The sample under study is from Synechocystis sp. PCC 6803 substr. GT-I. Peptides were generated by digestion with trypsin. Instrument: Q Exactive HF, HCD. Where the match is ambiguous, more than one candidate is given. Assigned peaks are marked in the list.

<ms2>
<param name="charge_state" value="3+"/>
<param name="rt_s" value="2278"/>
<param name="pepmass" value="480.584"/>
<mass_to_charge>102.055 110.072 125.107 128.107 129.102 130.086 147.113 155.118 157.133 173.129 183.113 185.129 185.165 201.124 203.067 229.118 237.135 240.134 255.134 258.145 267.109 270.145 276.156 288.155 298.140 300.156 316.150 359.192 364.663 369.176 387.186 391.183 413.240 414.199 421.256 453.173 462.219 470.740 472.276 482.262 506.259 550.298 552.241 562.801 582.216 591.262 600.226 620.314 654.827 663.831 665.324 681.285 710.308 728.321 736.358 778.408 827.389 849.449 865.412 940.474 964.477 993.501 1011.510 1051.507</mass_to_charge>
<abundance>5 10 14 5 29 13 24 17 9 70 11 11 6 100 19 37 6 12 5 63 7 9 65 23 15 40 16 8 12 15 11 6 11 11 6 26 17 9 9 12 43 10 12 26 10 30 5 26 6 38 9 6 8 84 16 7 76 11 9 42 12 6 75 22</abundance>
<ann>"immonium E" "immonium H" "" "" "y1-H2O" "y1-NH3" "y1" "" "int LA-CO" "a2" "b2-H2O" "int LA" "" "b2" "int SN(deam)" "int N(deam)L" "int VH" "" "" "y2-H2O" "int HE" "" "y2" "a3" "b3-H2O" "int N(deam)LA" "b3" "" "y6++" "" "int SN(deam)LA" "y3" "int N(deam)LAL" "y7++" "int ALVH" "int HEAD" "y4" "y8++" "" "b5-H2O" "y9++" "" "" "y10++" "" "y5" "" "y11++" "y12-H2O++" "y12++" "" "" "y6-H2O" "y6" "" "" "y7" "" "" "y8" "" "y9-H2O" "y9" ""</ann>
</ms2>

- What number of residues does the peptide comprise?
  13 amino acid residues.

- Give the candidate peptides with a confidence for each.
  LSN(deam)LALVHEADEK
Confidence in the match: high
Other possibilities: none

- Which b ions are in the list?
  b2 and b3.

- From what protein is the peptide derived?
  Large ribosomal subunit protein bL35 (rpmI, P48959), residues 46 to 58.

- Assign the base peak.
  m/z 201.124 corresponds to b2, i.e. the first 2 residues (LS), charge 1+.